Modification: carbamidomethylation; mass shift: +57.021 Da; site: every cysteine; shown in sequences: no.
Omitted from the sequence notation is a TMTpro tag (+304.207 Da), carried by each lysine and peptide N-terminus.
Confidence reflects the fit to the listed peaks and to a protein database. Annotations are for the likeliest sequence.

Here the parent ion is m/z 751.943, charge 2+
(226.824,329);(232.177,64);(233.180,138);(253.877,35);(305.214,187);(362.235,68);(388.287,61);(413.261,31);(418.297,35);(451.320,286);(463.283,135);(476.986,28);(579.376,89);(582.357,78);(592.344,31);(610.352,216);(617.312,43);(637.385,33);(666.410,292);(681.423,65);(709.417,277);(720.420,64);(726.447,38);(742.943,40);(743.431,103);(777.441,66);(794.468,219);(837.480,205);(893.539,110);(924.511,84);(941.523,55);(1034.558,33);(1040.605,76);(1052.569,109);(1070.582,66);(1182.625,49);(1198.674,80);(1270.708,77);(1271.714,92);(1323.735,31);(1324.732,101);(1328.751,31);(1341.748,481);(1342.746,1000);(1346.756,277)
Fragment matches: 666.410 [y3+], 451.320 [y1+], 709.417 [b4+], 794.468 [y4+], 610.352 [b3+], 837.480 [b5+], 305.214 [tag ion], 463.283 [b2+], 893.539 [y5+], 1052.569 [b7+], 743.431 [precursor-NH3++], 579.376 [y2+], 924.511 [b6+], 582.357 [a3+], 1040.605 [y6+], 362.235 [b1+], 777.441 [y4-NH3+], 681.423 [a4+], 742.943 [precursor-H2O++], 1034.558 [b7-H2O+], 592.344 [b3-H2O+]
Candidate peptides:
#1 GTFVQSQK, very strong
Explained intensity: 46%; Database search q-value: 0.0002; Measured neutral mass: 1501.871 Da; Residues the ladder does not order: none

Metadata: The protease here was trypsin. Note that the instrument was Orbitrap Fusion Lumos.